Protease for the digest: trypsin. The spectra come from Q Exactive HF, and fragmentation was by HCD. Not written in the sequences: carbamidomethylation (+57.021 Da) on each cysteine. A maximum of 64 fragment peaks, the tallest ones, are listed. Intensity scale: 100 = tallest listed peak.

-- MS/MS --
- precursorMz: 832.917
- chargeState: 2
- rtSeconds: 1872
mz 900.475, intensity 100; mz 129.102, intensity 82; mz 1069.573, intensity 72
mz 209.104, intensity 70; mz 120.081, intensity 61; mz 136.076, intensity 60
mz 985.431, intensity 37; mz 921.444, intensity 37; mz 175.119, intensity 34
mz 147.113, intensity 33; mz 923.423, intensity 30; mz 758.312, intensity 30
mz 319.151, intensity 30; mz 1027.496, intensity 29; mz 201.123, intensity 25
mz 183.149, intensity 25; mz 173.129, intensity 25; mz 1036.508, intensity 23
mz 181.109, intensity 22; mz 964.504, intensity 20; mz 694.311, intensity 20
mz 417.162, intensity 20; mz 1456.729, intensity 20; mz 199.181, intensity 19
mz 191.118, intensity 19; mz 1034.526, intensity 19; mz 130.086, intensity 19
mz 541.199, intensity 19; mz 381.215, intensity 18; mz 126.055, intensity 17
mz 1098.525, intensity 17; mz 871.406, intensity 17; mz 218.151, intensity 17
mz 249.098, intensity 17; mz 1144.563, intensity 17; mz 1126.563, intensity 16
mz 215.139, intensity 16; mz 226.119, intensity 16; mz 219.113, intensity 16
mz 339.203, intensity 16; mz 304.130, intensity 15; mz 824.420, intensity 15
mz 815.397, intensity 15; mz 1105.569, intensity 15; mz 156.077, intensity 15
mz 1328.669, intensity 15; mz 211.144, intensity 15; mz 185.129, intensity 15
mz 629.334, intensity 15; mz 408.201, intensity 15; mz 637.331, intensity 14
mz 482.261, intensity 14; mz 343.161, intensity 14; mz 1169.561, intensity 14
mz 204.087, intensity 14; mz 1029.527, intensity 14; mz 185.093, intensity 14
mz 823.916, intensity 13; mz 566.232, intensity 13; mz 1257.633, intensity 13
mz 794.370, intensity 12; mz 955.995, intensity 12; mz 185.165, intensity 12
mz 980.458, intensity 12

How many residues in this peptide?
Residue count: 15.

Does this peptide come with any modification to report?
None to report.

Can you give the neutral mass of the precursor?
That works out to 1663.819 Da: (m/z − 1.00728) × 2.

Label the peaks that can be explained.
ion	m/z
y1 +K	147.113
y2 +A	218.151
y3 +Y	381.215
y4 +T	482.261
y5 +F	629.334
y9	1029.527
y10 +D	1144.563
y11 +L	1257.633
y12 +A	1328.669
y13 +Q	1456.729
b2 +HA	209.104
b4 +QA	408.201
b8	794.370
b9 +E	923.423
b10 +L	1036.508
y1-H2O	129.102
y1-NH3	130.086
y2-NH3	201.123
y10-H2O	1126.563
b3-H2O	319.151
a2	181.109
precursor-H2O++	823.916
precursor-NH3++	824.420
imm F	120.081
imm Y	136.076

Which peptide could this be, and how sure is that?
#1 HAQALDSAELFTYAK | 99%

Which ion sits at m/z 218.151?
The peak at m/z 218.151 belongs to y2, i.e. the last 2 residues (AK), charge 1+.

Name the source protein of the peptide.
pyridoxal 5'-phosphate synthase (glutamine hydrolyzing) (pdam_00008885, A0A3M6TJL8, Pocillopora damicornis), residues 210 to 224; the same sequence is also encoded elsewhere (other genes: 1).

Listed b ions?
b2, b4, b8, b9 and b10.